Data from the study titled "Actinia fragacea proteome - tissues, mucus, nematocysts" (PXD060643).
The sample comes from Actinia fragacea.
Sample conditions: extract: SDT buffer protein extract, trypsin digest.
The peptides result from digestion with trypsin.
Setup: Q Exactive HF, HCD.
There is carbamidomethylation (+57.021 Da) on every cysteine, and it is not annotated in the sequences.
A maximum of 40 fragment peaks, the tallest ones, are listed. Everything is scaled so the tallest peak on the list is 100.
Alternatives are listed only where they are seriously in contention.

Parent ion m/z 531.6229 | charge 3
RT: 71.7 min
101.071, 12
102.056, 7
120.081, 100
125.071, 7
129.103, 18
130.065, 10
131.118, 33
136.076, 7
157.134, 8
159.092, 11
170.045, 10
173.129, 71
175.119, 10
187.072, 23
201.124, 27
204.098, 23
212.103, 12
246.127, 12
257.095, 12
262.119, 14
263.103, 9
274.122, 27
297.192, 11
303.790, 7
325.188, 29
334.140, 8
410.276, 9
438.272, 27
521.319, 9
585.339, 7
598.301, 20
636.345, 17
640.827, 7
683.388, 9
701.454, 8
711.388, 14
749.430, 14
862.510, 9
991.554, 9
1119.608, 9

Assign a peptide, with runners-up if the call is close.
TVLCQELLDAFKR
Estimated probability: 99%

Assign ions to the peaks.
175.119 y1; 521.319 y4; 636.345 y5; 749.430 y6; 862.510 y7; 991.554 y8; 1119.608 y9; 201.124 b2; 173.129 a2; 187.072 int(DA); 246.127 int(LC-CO); 274.122 int(LC); 334.140 int(DAF); 101.071 immonium Q; 102.056 immonium E; 120.081 immonium F